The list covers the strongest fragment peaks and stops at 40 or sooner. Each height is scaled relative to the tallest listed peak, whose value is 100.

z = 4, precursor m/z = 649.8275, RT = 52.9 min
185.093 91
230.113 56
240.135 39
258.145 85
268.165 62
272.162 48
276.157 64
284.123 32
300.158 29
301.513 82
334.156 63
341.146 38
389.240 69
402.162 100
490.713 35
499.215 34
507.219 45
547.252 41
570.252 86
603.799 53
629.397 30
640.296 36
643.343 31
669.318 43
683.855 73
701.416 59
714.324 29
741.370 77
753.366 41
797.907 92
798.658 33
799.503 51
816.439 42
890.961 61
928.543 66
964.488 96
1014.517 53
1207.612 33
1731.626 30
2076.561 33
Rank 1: [Carbamidomethyl]-ATGDPAVFWLDEGRAHDAQLIEK
Confidence in the match: 70%
Neutral mass: 2595.281 Da
Fragment ions:
185.093 91 none
230.113 56 b2
240.135 39 none
258.145 85 y2-H2O
268.165 62 int(PAV)
272.162 48 none
276.157 64 y2
284.123 32 int(DPA)
300.158 29 none
301.513 82 none
334.156 63 int(FW)
341.146 38 int(GDPA)
389.240 69 y3
402.162 100 b4
490.713 35 none
499.215 34 b5
507.219 45 none
547.252 41 none
570.252 86 b6
603.799 53 none
629.397 30 none
640.296 36 none
643.343 31 none
669.318 43 b7
683.855 73 y12 2+
701.416 59 y6
714.324 29 none
741.370 77 y13 2+
753.366 41 none
797.907 92 y14 2+
798.658 33 none
799.503 51 none
816.439 42 y7
890.961 61 y15 2+
928.543 66 none
964.488 96 y16 2+
1014.517 53 none
1207.612 33 none
1731.626 30 none
2076.561 33 none

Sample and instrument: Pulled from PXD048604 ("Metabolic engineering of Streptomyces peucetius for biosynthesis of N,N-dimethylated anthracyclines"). Taxon: Streptomyces peucetius subsp. caesius. Biomass lysed in SDS buffer, chloroform-methanol precipitation, RapiGest, DTT/iodoacetamide, trypsin digestion, StageTip C18 desalting; nanoLC (HSS T3 C18) on Q Exactive HF, positive DDA, MaxQuant LFQ. The protease used was trypsin. For these measurements the instrument was Q Exactive HF and fragmentation was done by HCD.